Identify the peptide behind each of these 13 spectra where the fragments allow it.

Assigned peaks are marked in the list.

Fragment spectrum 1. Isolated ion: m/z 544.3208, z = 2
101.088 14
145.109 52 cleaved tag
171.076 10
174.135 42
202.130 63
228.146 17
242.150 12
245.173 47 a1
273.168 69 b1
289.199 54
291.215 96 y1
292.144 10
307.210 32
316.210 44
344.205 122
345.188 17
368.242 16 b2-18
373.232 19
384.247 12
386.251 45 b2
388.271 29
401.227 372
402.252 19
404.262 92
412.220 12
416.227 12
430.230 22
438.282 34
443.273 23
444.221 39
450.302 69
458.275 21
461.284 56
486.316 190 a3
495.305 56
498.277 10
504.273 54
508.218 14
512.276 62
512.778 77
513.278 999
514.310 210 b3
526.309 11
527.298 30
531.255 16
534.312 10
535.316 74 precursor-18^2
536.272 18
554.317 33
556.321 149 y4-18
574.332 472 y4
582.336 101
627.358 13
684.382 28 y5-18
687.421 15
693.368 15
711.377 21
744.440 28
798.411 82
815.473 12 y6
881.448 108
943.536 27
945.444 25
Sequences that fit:
* [iTRAQ4plex]-QLQGPEK[iTRAQ4plex] - 60%
* none of these - 40%
Neutral mass: 1086.627 Da

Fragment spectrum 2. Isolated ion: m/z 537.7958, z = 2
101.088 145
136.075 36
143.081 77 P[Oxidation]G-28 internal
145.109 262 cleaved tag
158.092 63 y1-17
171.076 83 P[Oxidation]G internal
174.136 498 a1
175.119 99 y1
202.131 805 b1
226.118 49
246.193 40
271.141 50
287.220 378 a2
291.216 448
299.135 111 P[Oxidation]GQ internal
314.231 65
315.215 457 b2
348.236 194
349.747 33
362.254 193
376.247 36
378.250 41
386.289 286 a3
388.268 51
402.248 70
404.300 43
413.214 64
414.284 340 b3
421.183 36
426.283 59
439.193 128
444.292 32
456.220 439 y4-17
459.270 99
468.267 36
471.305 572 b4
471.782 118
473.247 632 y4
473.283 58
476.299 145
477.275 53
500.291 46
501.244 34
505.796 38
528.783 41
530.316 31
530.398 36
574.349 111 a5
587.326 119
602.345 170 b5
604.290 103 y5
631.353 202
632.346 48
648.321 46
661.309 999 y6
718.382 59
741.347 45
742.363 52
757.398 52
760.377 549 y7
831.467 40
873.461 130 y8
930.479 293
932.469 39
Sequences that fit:
* [iTRAQ4plex]-GIVGMP[Oxidation]GQR - 99%
Modifications: an iTRAQ 4-plex tag on the N-terminus and oxidation on P6
Precursor mass error: -0.3 ppm
Bond coverage: 6 of 8
Neutral mass: 1073.577 Da
Order not fixed by the main ion series: P6-Q8

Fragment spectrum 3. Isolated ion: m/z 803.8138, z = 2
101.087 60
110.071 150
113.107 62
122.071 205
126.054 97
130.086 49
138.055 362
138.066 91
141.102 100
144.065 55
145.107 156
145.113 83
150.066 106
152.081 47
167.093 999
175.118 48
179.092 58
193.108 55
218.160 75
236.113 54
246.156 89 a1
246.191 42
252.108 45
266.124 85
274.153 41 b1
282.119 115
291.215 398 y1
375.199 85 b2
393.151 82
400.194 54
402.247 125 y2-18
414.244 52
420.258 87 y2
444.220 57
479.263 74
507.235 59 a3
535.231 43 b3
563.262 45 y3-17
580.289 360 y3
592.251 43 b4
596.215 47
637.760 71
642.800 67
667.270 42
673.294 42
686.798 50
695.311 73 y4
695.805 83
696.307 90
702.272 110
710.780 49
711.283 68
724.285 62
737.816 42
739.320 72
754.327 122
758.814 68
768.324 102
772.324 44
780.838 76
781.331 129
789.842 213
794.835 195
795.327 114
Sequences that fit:
* [iTRAQ4plex]-ETC[Carbamidomethyl]GC[Carbamidomethyl]C[Carbamidomethyl]DC[Carbamidomethyl]EK[iTRAQ4plex] - 99%
Modifications: an iTRAQ 4-plex tag on the N-terminus, carbamidomethylation on C3, carbamidomethylation on C5, carbamidomethylation on C6, carbamidomethylation on C8 and an iTRAQ 4-plex tag on K10
Precursor mass error: -0.3 ppm
Bond coverage: 8 of 9
Neutral mass: 1605.613 Da
Order not fixed by the main ion series: none

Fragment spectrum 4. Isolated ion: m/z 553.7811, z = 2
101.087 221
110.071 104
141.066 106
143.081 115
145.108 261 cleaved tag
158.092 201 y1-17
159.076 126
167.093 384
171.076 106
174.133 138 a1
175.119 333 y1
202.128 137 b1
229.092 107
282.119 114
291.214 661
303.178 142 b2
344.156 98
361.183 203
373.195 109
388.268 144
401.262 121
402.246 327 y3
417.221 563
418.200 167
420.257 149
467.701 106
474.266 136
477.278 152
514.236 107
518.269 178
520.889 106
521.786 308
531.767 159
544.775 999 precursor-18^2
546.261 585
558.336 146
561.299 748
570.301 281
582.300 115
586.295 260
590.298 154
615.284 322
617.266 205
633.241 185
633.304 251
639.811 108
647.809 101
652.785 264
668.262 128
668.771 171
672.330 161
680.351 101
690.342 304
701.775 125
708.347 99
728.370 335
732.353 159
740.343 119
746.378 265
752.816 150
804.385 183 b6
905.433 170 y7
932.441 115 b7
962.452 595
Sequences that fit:
* [iTRAQ4plex]-GTQNC[Carbamidomethyl]VQR - 65%
* none of these - 35%
Neutral mass: 1105.548 Da

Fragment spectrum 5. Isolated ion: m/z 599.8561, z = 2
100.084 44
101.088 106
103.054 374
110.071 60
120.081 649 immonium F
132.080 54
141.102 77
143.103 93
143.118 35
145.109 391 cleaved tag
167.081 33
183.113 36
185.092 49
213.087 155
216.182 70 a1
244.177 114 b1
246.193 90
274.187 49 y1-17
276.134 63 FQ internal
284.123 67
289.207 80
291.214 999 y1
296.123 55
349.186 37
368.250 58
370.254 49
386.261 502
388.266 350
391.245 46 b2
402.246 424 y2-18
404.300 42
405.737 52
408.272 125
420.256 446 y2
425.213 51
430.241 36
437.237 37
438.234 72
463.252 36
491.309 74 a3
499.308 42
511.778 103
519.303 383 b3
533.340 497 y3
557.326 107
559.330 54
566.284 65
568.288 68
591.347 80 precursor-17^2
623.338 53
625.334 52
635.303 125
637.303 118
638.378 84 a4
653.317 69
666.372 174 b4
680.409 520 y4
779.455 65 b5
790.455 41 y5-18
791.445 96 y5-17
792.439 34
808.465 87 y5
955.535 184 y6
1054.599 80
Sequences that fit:
* [iTRAQ4plex]-VFQFLEK[iTRAQ4plex] - 98%
Modifications: an iTRAQ 4-plex tag on the N-terminus and an iTRAQ 4-plex tag on K7
Precursor mass error: -2.1 ppm
Bond coverage: 6 of 6
Neutral mass: 1197.698 Da
Order not fixed by the main ion series: none

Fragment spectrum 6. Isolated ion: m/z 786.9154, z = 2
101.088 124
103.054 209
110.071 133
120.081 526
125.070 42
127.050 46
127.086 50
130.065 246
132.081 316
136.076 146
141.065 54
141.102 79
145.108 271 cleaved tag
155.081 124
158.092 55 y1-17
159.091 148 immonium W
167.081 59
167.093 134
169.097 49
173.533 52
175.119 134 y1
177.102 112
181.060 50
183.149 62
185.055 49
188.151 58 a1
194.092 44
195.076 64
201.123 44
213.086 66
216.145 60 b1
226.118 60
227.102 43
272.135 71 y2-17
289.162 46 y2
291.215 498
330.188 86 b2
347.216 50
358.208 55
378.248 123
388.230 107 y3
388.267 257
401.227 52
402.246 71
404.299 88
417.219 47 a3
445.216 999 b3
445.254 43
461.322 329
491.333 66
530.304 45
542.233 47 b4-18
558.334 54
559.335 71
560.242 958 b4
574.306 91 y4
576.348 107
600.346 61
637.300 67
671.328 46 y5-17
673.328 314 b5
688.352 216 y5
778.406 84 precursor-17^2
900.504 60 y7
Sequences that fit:
* [iTRAQ4plex]-ANDDIIVNWVNR - 99%
Modifications: an iTRAQ 4-plex tag on the N-terminus
Precursor mass error: -1.0 ppm
Bond coverage: 10 of 11
Neutral mass: 1571.816 Da
Order not fixed by the main ion series: I6-V7

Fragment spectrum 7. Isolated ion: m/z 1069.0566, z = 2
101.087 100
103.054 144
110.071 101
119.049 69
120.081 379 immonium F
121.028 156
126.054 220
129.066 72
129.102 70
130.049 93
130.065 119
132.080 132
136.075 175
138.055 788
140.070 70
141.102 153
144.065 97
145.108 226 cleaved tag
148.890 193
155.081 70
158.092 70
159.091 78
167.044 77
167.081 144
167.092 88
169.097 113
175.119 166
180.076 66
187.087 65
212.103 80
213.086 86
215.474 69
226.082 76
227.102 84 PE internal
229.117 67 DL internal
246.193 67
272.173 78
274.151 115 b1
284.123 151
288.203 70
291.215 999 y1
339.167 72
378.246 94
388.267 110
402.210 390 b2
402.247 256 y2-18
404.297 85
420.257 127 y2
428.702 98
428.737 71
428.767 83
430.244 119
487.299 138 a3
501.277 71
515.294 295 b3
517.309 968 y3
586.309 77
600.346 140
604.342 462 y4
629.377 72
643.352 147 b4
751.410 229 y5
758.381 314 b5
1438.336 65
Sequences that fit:
* [iTRAQ4plex]-EQLQDMGLVDLFSPEK[iTRAQ4plex] - 99%
Modifications: an iTRAQ 4-plex tag on the N-terminus and an iTRAQ 4-plex tag on K16
Precursor mass error: -1.4 ppm
Bond coverage: 10 of 15
Neutral mass: 2136.099 Da
Order not fixed by the main ion series: M6-L11

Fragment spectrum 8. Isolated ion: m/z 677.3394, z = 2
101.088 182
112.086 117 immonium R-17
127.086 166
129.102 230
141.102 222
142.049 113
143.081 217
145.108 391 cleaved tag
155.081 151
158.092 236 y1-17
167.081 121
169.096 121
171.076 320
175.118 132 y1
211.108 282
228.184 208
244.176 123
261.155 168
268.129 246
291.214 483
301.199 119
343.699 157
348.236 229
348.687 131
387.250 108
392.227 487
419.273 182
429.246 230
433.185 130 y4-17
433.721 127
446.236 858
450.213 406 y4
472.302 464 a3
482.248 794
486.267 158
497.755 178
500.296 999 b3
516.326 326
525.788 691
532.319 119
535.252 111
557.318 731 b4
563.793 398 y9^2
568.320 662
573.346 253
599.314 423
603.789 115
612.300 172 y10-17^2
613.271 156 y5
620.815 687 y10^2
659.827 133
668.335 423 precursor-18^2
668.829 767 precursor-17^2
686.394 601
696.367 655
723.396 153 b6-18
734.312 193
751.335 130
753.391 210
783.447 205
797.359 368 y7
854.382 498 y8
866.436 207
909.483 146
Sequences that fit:
* [Acetyl]-ANK[iTRAQ4plex]GPSYGMSR - 99%
Modifications: acetylation on the N-terminus and an iTRAQ 4-plex tag on K3
Precursor mass error: +1.0 ppm
Bond coverage: 7 of 10
Neutral mass: 1352.664 Da
Order not fixed by the main ion series: P5-S6, G8-S10

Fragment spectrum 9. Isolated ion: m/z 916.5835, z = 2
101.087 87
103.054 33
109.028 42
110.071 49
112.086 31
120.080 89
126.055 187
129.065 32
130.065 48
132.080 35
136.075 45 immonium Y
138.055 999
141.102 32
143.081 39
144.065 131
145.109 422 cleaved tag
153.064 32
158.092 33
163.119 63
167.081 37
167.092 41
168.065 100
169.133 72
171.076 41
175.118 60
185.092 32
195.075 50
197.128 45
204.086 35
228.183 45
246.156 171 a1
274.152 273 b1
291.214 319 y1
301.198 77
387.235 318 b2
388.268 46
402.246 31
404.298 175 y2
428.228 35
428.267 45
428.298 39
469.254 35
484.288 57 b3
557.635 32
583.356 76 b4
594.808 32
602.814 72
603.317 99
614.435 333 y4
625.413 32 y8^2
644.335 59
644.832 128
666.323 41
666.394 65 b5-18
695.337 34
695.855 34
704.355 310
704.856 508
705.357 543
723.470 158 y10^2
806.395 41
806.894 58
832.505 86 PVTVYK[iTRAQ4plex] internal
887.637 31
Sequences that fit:
* [iTRAQ4plex]-EIPVTVYK[iTRAQ4plex]PIIK[iTRAQ4plex] - 99%
Modifications: an iTRAQ 4-plex tag on the N-terminus, an iTRAQ 4-plex tag on K8 and an iTRAQ 4-plex tag on K12
Precursor mass error: -1.3 ppm
Bond coverage: 7 of 11
Neutral mass: 1831.152 Da
Order not fixed by the main ion series: T5-K8, P9-I10

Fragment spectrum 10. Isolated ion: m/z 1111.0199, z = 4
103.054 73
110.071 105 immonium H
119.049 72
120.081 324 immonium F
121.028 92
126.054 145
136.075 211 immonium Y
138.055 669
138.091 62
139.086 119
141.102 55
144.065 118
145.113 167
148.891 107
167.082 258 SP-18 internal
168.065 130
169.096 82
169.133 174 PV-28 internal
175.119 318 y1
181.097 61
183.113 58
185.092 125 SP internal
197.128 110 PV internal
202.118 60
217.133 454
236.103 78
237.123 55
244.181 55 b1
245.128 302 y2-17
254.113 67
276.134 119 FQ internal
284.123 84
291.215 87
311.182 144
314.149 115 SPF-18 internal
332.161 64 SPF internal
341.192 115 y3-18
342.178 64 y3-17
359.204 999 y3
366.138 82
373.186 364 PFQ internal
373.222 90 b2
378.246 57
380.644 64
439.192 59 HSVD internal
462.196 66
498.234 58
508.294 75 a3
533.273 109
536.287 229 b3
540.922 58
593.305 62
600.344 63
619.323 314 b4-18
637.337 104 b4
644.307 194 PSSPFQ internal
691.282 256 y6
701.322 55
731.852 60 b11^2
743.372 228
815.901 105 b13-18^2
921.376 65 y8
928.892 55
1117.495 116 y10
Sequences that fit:
* [iTRAQ4plex]-VEYTPYEEGLHSVDVTYDGSPVPSSPFQVPVTEGC[Carbamidomethyl]DPSR - 90%
Modifications: an iTRAQ 4-plex tag on the N-terminus and carbamidomethylation on C35
Precursor mass error: +0.1 ppm
Bond coverage: 10 of 38
Neutral mass: 4440.050 Da
Order not fixed by the main ion series: P5-H11, S12-V29, P30-V31, T32-E33, G34-D36, P37-S38

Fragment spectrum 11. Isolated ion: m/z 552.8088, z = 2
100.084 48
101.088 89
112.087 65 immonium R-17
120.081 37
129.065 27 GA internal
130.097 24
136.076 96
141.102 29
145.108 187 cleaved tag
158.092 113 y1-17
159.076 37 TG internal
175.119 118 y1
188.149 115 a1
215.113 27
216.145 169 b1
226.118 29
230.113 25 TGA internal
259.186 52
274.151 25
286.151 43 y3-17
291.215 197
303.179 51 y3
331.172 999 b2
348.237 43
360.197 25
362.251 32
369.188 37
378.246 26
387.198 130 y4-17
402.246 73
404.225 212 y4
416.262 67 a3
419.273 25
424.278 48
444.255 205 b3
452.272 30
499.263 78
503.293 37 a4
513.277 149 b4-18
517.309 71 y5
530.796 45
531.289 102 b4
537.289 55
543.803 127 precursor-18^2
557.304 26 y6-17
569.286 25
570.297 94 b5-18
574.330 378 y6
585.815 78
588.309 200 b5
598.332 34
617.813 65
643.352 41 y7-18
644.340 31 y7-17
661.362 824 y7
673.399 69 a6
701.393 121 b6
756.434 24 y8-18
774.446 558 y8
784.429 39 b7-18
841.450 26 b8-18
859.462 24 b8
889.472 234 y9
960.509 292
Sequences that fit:
* [iTRAQ4plex]-ADLSGITGAR - 99%
Modifications: an iTRAQ 4-plex tag on the N-terminus
Precursor mass error: -2.4 ppm
Bond coverage: 9 of 9
Neutral mass: 1103.603 Da
Order not fixed by the main ion series: none

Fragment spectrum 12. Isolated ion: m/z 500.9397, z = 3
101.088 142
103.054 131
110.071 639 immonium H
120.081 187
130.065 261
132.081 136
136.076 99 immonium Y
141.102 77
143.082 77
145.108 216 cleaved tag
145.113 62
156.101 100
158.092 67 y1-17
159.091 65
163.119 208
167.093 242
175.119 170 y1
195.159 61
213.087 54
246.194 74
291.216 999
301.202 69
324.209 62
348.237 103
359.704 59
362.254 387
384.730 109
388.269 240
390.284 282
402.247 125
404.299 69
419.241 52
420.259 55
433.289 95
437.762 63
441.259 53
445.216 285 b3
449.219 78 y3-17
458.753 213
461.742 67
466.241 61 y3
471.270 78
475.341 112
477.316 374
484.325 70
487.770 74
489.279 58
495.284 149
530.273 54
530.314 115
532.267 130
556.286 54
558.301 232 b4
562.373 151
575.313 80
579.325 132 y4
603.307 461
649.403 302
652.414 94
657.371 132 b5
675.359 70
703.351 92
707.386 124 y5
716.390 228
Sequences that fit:
* [iTRAQ4plex]-GENLVHQIQYR - 99%
Modifications: an iTRAQ 4-plex tag on the N-terminus
Precursor mass error: +0.4 ppm
Bond coverage: 7 of 10
Neutral mass: 1499.797 Da
Order not fixed by the main ion series: G1-N3, Q9-Y10

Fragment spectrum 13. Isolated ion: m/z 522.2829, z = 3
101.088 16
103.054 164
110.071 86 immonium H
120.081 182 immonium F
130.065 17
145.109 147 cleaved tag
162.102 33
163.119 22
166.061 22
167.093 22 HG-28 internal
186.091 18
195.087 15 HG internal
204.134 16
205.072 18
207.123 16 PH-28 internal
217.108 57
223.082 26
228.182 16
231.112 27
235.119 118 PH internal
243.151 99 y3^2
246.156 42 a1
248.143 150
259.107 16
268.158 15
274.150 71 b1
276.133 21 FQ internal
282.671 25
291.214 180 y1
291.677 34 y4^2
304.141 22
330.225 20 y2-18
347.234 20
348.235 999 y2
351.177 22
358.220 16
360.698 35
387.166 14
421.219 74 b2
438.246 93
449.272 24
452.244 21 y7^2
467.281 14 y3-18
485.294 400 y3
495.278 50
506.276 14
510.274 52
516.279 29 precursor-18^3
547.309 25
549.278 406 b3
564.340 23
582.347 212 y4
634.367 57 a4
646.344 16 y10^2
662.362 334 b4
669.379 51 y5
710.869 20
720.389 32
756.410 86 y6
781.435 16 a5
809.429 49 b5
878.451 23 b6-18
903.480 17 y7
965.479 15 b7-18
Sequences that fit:
* [iTRAQ4plex]-EFQLFSSPHGK[iTRAQ4plex] - 99%
Modifications: an iTRAQ 4-plex tag on the N-terminus and an iTRAQ 4-plex tag on K11
Precursor mass error: -1.3 ppm
Bond coverage: 10 of 10
Neutral mass: 1563.827 Da
Order not fixed by the main ion series: none

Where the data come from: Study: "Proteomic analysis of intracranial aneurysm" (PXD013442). The sample material stems from Homo sapiens. Sample details: material: brain vessel tissue; groups in itraq mix: control and three intracranial aneurysm subgroups (pooled). Proteolytic enzyme: trypsin. The peptide ions were fragmented by HCD; the mass spectrometer was LTQ Orbitrap.